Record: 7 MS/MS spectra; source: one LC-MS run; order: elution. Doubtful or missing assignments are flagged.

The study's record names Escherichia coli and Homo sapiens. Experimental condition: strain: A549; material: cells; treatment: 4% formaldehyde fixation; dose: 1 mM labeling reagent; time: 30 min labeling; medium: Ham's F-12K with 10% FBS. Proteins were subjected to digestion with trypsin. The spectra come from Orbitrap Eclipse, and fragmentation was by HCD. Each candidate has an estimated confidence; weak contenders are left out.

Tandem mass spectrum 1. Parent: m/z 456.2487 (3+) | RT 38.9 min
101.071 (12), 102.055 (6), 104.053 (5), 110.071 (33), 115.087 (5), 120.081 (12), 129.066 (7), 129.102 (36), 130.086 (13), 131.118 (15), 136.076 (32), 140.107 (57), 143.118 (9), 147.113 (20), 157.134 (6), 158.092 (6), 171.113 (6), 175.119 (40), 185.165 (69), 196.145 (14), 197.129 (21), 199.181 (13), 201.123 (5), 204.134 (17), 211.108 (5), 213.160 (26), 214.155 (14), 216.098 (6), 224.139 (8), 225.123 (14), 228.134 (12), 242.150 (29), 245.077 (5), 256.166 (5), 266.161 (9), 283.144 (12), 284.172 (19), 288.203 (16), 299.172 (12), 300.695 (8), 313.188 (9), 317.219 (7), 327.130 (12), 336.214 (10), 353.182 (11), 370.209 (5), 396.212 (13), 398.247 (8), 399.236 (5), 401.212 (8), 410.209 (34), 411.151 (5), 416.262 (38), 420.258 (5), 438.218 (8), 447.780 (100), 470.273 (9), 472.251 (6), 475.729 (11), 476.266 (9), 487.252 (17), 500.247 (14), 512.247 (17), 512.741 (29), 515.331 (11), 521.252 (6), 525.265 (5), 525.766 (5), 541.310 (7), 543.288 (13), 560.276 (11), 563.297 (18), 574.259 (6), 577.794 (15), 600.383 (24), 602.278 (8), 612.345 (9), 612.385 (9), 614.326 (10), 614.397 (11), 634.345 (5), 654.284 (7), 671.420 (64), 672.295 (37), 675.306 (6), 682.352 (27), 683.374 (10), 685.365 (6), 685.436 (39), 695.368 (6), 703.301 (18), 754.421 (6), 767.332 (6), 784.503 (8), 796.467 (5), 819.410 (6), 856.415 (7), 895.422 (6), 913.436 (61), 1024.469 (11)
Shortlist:
- VLLQGK[Propionyl]GDSEHK [strong]
Assignments: {"y1": 147.113, "y2": 284.172, "y4": 500.247, "y6": 672.295, "y7": 856.415, "y8": 913.436, "y9++": 521.252, "y10++": 577.794, "b2": 213.160, "y1-H2O": 129.102, "y1-NH3": 130.086, "y2-H2O": 266.161, "y6-H2O": 654.284, "y8-H2O": 895.422, "y9-NH3": 1024.469, "y9-H2O++": 512.247, "y9-NH3++": 512.741, "a2": 185.165, "int LQG": 299.172, "int QGK[Propionyl]": 370.209, "imm(Q)": 101.071, "imm(E)": 102.055, "imm(H)": 110.071}

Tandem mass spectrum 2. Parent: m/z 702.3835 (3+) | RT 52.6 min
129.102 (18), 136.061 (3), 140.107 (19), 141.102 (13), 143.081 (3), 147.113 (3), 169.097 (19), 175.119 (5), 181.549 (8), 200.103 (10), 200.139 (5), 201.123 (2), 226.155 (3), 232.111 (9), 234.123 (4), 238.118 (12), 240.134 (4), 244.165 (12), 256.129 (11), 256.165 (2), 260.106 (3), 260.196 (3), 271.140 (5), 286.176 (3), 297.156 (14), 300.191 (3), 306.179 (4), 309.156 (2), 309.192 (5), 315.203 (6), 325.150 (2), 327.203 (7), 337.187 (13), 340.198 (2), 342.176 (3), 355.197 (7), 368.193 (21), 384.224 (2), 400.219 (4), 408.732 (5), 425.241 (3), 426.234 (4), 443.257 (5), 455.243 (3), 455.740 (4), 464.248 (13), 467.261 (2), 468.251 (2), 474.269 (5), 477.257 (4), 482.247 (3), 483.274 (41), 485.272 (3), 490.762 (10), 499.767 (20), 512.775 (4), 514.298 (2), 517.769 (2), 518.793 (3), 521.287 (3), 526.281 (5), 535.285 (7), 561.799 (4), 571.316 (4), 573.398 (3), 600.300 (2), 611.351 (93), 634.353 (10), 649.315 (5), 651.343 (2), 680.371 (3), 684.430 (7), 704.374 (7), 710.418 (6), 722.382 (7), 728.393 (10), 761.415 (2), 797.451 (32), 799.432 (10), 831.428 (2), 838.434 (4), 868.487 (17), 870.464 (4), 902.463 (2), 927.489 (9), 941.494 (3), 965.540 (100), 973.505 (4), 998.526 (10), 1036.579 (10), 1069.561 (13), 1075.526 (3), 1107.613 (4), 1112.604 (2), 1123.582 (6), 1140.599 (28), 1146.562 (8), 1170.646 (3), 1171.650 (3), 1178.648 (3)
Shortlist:
- AKDQTK[Propionyl]AQAAAPASVPAQAPK [moderate]
- AK[Propionyl]DQTKAQAAAPASVPAQAPK [very weak]
Assignments, assuming the first: {"y1": 147.113, "y2": 244.165, "y3": 315.203, "y4": 443.257, "y5": 514.298, "y6": 611.351, "y6++": 306.179, "y7": 710.418, "y8": 797.451, "y9": 868.487, "y10": 965.540, "y10++": 483.274, "y11": 1036.579, "y11++": 518.793, "y12": 1107.613, "y13": 1178.648, "b2": 200.139, "b6": 728.393, "b7": 799.432, "b7++": 400.219, "b8": 927.489, "b8++": 464.248, "b9": 998.526, "b9++": 499.767, "b10": 1069.561, "b10++": 535.285, "b11": 1140.599, "y1-H2O": 129.102, "y2-H2O": 226.155, "y4-NH3": 426.234, "y10-H2O++": 474.269, "y15-H2O++": 680.371, "b3-H2O": 297.156, "b8-H2O++": 455.243, "b9-H2O++": 490.762, "b10-H2O++": 526.281, "b11-NH3": 1123.582, "b11-H2O++": 561.799, "a11": 1112.604, "int AP-CO": 141.102, "int AA": 143.081, "int AP": 169.097, "int AQ": 200.103, "int PAS-H2O": 238.118, "int AAP": 240.134, "int PAS": 256.129, "int K[Propionyl]A": 256.165, "int AQA": 271.140, "int TK[Propionyl]": 286.176, "int AQAA": 342.176, "int PASV": 355.197, "int PAQA": 368.193, "int K[Propionyl]AQ": 384.224, "int QTK[Propionyl]A": 485.272, "b8-H2O++ isotope": 455.740}

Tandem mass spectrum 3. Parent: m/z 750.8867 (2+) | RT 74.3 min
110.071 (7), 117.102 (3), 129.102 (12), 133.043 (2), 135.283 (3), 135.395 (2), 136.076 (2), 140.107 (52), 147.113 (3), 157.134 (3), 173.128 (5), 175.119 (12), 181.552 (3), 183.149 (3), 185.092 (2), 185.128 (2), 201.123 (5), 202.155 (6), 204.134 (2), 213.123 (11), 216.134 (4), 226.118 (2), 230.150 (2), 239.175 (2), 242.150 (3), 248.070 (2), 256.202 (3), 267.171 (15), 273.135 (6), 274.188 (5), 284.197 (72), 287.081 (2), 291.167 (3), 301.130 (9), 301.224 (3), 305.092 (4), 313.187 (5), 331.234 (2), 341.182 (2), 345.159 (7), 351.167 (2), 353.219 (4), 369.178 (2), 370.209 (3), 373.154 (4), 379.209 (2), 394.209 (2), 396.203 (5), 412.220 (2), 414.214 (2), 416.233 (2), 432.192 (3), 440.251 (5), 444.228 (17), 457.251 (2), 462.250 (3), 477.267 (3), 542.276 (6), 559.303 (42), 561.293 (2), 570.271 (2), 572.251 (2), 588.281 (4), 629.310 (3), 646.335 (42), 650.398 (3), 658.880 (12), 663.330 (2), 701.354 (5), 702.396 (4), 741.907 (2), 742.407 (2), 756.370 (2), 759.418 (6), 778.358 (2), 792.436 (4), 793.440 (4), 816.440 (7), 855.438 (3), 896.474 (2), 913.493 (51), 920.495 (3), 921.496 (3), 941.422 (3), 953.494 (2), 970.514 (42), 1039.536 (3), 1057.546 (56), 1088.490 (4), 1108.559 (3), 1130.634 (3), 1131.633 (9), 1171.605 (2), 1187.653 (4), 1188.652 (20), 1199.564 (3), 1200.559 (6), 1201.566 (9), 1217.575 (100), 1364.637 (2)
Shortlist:
- VK[Propionyl]C[Carbamidomethyl]SGPGLSPGMVR [strong]
Assignments: {"y1": 175.119, "y2": 274.188, "y4": 462.250, "y5": 559.303, "y6": 646.335, "y7": 759.418, "y8": 816.440, "y9": 913.493, "y9++": 457.251, "y10": 970.514, "y11": 1057.546, "y12": 1217.575, "y13++": 701.354, "b2": 284.197, "b3": 444.228, "b5": 588.281, "b8": 855.438, "y5-NH3": 542.276, "y6-NH3": 629.310, "y9-NH3": 896.474, "y10-NH3": 953.494, "y12-H2O": 1199.564, "y12-NH3": 1200.559, "b2-NH3": 267.171, "b5-H2O": 570.271, "a2": 256.202, "a3": 416.233, "int LS-CO": 173.128, "int SP": 185.092, "int LS": 201.123, "int C[Carbamidomethyl]S": 248.070, "int C[Carbamidomethyl]SG-H2O": 287.081, "int C[Carbamidomethyl]SG": 305.092, "int K[Propionyl]C[Carbamidomethyl]": 345.159, "int SPGM": 373.154, "int K[Propionyl]C[Carbamidomethyl]S": 432.192, "imm(C(cam))": 133.043, "y12-NH3 isotope": 1201.566}

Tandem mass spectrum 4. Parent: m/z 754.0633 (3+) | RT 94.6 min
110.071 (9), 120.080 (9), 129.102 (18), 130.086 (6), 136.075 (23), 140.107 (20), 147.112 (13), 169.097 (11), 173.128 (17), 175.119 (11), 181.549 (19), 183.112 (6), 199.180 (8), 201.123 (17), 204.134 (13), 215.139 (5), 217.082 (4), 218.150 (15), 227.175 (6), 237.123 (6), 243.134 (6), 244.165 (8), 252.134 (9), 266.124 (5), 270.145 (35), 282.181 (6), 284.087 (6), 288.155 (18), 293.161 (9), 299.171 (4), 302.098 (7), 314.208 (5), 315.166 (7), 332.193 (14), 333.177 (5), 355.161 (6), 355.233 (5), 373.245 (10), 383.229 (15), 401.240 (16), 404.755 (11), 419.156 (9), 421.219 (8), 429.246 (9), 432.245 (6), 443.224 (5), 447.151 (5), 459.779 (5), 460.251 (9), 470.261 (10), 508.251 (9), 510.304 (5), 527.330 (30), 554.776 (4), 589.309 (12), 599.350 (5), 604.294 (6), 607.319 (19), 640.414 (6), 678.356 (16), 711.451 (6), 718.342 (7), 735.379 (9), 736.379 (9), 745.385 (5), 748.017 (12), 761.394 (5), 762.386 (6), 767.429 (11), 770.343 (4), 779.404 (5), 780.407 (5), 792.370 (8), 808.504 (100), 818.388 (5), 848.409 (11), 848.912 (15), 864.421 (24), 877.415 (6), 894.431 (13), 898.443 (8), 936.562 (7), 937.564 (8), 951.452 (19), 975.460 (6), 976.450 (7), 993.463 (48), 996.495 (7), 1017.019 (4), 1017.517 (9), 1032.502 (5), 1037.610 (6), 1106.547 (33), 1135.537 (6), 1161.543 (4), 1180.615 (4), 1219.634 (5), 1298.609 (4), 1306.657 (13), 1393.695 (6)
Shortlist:
- GVHQSVATDGPSSTQPALPK[Propionyl]AR [very weak]
Assignments: {"y1": 175.119, "y4": 527.330, "y5": 640.414, "y6": 711.451, "y7": 808.504, "y7++": 404.755, "y8": 936.562, "y9": 1037.610, "b8": 780.407, "y4-NH3": 510.304, "b8-H2O": 762.386, "b9-H2O": 877.415, "a2": 129.102, "int PAL": 282.181, "int QSV": 315.166, "imm(H)": 110.071, "y8 isotope": 937.564}

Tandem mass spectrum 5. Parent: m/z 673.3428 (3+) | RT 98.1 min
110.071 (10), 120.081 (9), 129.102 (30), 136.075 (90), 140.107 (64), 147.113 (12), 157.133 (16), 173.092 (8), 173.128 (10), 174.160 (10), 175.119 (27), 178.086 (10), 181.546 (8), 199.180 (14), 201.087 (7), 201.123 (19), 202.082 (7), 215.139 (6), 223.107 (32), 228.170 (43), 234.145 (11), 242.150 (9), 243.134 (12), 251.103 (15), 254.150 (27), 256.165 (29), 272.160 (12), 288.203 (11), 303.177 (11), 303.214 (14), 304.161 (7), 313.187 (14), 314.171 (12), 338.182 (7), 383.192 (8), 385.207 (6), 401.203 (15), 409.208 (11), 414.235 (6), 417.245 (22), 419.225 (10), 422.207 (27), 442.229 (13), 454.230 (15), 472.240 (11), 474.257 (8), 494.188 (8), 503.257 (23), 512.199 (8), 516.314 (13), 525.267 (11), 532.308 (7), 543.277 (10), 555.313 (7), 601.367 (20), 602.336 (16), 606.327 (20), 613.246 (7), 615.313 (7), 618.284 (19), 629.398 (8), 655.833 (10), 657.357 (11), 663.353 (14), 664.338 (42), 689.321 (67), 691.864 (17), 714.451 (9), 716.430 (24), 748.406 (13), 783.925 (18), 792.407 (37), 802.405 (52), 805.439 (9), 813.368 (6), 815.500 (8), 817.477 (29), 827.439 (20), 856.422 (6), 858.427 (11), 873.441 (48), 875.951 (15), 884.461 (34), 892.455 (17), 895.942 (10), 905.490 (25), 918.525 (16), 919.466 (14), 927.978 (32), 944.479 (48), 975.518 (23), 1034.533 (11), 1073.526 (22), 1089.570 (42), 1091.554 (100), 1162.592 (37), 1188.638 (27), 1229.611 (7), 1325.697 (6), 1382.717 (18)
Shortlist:
- YSNSALGHVNC[Carbamidomethyl]TIK[Propionyl]ELR [strong]
Assignments: {"y1": 175.119, "y2": 288.203, "y3": 417.245, "y4": 601.367, "y5": 714.451, "y6": 815.500, "y8": 1089.570, "y9": 1188.638, "y10": 1325.697, "y10++": 663.353, "y11": 1382.717, "y11++": 691.864, "y12++": 748.406, "y13++": 783.925, "y14++": 827.439, "y15++": 884.461, "y16++": 927.978, "b2": 251.103, "y15-NH3++": 875.951, "y16-NH3++": 919.466, "b6-H2O": 618.284, "a2": 223.107, "int ALG": 242.150, "int SAL-H2O": 254.150, "int SAL": 272.160, "imm(H)": 110.071, "imm(Y)": 136.075}

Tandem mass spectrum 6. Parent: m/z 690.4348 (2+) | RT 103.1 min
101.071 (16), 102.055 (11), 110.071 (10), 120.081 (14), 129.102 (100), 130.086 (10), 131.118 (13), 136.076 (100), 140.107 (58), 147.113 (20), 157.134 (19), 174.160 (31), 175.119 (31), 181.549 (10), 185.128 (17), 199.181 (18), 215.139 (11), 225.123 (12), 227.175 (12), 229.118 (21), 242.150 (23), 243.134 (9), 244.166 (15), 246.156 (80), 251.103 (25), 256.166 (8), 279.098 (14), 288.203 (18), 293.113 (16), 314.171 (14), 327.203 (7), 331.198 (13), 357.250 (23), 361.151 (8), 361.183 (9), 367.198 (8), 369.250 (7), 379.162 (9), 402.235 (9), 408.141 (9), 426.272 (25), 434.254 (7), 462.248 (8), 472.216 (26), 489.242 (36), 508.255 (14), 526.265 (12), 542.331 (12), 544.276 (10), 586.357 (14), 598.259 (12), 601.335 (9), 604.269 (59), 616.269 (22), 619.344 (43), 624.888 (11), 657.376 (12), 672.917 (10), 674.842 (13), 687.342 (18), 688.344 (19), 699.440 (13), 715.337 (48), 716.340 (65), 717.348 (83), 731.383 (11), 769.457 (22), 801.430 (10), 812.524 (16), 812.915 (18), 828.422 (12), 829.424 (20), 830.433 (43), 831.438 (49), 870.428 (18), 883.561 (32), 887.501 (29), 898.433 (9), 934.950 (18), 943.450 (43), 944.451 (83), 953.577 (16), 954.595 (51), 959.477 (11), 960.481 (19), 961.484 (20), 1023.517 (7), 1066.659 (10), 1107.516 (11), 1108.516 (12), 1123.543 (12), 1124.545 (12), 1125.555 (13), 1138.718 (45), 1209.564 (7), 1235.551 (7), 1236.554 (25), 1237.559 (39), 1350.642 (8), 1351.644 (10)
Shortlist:
- LQK[Propionyl]AALLK[Propionyl]ASPK [weak]
Assignments: {"y1": 147.113, "y2": 244.166, "y3": 331.198, "y4": 402.235, "y5": 586.357, "y6": 699.440, "y7": 812.524, "y8": 883.561, "y9": 954.595, "y10": 1138.718, "b2": 242.150, "b3": 426.272, "y1-H2O": 129.102, "y1-NH3": 130.086, "y3-NH3": 314.171, "y11-H2O++": 624.888, "b2-NH3": 225.123, "imm(Q)": 101.071}

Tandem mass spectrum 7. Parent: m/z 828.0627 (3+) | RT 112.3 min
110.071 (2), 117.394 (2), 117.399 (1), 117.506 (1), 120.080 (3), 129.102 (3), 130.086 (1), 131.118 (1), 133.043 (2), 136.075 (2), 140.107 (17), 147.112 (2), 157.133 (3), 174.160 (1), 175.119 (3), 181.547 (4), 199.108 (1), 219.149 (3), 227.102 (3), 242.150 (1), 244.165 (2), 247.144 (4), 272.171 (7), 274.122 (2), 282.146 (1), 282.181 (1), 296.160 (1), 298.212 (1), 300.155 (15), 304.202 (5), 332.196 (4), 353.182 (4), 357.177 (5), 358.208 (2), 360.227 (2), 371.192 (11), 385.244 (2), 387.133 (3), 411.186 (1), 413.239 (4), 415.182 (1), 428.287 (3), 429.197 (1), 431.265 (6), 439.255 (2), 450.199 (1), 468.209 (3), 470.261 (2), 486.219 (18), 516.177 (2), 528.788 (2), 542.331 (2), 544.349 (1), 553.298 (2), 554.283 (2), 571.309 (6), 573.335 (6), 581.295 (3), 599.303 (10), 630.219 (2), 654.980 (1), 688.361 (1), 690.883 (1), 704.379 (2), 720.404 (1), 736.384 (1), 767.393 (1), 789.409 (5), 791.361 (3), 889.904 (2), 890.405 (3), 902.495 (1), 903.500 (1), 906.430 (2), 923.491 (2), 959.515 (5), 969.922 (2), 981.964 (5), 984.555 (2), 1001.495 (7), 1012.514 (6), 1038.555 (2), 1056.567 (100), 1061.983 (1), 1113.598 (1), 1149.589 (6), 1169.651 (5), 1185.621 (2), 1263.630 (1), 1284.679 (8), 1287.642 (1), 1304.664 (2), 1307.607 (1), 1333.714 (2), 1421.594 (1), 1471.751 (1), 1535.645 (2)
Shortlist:
- K[Propionyl]FVLC[Carbamidomethyl]PEC[Carbamidomethyl]ENPETDLHVNPK [weak]
Assignments: {"y1": 147.112, "y2": 244.165, "y3": 358.208, "y8": 923.491, "y10": 1149.589, "y11": 1263.630, "y15++": 889.904, "y16++": 969.922, "b2": 332.196, "b3": 431.265, "b4": 544.349, "b5": 704.379, "y1-H2O": 129.102, "y1-NH3": 130.086, "a1": 157.133, "a2": 304.202, "imm(H)": 110.071, "imm(F)": 120.080, "imm(C(cam))": 133.043, "y15++ isotope": 890.405}